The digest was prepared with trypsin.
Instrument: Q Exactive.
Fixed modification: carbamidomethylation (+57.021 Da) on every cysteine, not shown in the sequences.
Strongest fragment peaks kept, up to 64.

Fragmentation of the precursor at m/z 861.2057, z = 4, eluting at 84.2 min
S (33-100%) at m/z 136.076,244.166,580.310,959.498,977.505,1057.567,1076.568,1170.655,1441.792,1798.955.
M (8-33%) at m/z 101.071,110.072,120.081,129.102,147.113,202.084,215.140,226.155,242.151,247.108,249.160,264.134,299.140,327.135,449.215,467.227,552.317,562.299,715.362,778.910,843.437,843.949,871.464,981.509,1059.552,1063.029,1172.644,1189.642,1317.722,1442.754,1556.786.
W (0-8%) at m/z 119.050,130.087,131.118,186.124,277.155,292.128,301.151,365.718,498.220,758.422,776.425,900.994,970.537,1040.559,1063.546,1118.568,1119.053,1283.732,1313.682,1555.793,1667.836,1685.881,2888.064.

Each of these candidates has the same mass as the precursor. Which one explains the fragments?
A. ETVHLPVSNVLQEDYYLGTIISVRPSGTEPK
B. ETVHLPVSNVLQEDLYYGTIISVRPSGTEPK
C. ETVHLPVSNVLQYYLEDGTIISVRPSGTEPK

Result: C, ETVHLPVSNVLQYYLEDGTIISVRPSGTEPK.

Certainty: high, 99%
Fragment assignments: 136.076 [immonium Y]; 244.166 [y2+]; 977.505 [b9+]; 1441.792 [y14+]; 580.310 [b5+]; 1076.568 [b10+]; 1170.655 [y11+]; 1057.567 [y10+]; 1798.955 [y17+]; 959.498 [b9-H2O+]; 467.227 [b4+]; 843.437 [y16++]; 1189.642 [b11+]; 299.140 [int(YY-CO)]; 129.102 [y1-H2O+]; 981.509 [y18++]; 242.151 [int(LQ)]; 110.072 [immonium H]; 327.135 [int(YY)]; 226.155 [y2-H2O+]; 147.113 [y1+]; 552.317 [a5+]; 249.160 [int(YL-CO)]; 449.215 [b4-H2O+]; 202.084 [int(SN)]; 871.464 [y8+]; 562.299 [b5-H2O+]; 101.071 [immonium Q]; 778.910 [y15++]; 715.362 [y7+]; 264.134 [int(QY-CO)]; 1172.644 [b11-NH3+]; 1063.029 [y19++]; 215.140 [int(TI)]; 1059.552 [b10-NH3+]; 1317.722 [b12+]; 1283.732 [y12+]; 970.537 [y9+]; 277.155 [int(YL)]; 301.151 [y6-NH3++]; 130.087 [y1-NH3+]; 1667.836 [y16-H2O+]; 1118.568 [y20-NH3++]; 776.425 [b7+]; 758.422 [b7-H2O+]; 1685.881 [y16+]; 292.128 [int(QY)]